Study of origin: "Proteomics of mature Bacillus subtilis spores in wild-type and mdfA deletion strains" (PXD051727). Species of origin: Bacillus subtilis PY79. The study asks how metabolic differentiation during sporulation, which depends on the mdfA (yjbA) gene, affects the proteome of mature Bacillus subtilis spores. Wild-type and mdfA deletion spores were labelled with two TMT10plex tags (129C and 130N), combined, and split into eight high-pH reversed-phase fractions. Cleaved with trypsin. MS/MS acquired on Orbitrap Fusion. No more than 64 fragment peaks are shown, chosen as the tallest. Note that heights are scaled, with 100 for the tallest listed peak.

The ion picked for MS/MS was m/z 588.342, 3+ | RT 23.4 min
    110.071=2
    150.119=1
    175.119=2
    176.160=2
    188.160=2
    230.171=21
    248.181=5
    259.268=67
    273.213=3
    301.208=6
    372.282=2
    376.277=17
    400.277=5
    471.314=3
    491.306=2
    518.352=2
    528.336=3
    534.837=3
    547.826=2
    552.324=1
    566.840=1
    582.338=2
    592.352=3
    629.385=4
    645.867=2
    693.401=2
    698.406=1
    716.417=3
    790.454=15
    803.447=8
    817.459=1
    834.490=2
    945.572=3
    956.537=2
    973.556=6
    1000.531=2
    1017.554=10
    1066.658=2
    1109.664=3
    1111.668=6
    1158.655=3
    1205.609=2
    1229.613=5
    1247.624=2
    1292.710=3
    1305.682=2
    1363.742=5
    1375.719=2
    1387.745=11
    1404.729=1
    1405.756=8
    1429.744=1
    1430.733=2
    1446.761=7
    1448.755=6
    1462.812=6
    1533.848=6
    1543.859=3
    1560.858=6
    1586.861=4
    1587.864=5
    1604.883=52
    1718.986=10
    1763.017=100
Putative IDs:
1. [+229.1629]-AVAGTSTRPTTDK[+229.1629]	near certain
Molecular formula: C69[13C]8H133N19[15N]2O25; Calculated monoisotopic mass: 1761.9991 Da; Matched intensity: 46%; Cleavages seen: 12 of 12; Protein's organism: Bacillus subtilis; Precursor neutral mass: 1762.004 Da
Ions assigned:
ion	m/z
p	1763.017
tag ion	230.171
y1	376.277
y5	790.454
b12	1387.745
b1	301.208
y12	1462.812
y11	1363.742
b2	400.277
b5	629.385
b3	471.314
b6	716.417
y3	592.352
a1	273.213
b4	528.336
y10	1292.710
y4	693.401
b8-NH3	956.537
y2	491.306
a2	372.282
p-H2O 3+	582.338
b6-H2O	698.406
b7	817.459